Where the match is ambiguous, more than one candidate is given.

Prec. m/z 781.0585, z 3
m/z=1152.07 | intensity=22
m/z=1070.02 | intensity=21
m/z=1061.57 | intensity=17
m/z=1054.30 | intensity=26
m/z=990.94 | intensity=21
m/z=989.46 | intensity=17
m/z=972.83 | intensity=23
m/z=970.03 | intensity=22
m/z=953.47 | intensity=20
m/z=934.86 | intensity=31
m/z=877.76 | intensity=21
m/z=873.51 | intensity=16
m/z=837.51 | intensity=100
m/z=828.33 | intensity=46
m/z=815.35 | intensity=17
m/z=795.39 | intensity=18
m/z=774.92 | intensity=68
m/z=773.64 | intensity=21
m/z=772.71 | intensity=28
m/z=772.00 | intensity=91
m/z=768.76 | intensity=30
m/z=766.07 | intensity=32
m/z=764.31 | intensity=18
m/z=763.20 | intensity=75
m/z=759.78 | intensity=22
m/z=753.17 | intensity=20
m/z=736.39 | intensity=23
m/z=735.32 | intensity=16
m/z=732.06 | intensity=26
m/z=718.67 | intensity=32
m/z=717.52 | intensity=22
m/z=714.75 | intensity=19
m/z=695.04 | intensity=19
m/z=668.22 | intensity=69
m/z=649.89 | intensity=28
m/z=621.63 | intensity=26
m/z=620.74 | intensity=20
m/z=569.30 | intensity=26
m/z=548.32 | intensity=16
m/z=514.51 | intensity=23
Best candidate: GADVILVDAGDFSQGTPYVSTTK, 0.60
Peaks accounted for: 837.51 = y16²⁺ | 668.22 = b7 | 569.30 = b6 | 953.47 = y9 | 695.04 = b14²⁺ | 795.39 = y7

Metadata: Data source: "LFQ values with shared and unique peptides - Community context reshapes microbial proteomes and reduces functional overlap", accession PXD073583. Proteins were subjected to digestion with trypsin. Fragmented by CID. Fragments were measured at unit resolution, so match them within 0.5 m/z.